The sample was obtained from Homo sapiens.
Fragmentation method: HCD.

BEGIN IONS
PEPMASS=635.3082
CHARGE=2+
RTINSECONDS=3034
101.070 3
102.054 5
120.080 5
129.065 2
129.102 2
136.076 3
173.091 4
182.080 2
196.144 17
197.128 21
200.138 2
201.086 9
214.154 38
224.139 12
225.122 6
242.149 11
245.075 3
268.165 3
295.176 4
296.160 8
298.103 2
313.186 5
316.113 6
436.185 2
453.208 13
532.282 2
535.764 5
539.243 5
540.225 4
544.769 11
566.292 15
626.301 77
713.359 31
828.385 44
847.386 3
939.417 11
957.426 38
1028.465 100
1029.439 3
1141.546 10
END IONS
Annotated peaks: 182.080 = y1 +Y | 453.208 = y3 +RD | 566.292 = y4 +L | 713.359 = y5 +F | 828.385 = y6 +D | 957.426 = y7 +E | 1028.465 = y8 +A | 1141.546 = y9 +L | 242.149 = b2 +QL | 313.186 = b3 +A | 544.769 = b9^2+ | 436.185 = y3-NH3 | 939.417 = y7-H2O | 224.139 = b2-H2O | 225.122 = b2-NH3 | 295.176 = b3-H2O | 296.160 = b3-NH3 | 539.243 = b5-H2O | 540.225 = b5-NH3 | 535.764 = b9-H2O^2+ | 101.070 = a1 | 214.154 = a2 | 626.301 = precursor-H2O^2+ | 173.091 = int AE-CO | 201.086 = int AE | 245.075 = int ED | 298.103 = int AED-H2O | 316.113 = int AED | 532.282 = int DFLR | 102.054 = Imm-E | 120.080 = Imm-F | 136.076 = Imm-Y
Best candidate: QLAEDFLRDY [99%]
Mods: none; Elemental formula: C57H84N14O19; Calculated mass: 1268.6037 Da; Matched intensity: 90%; Cleavages seen: 8 of 9; Source protein: Probable ATP-dependent RNA helicase DDX17 (DDX17, Q92841); Position in protein: 365-374; Taxon: Homo sapiens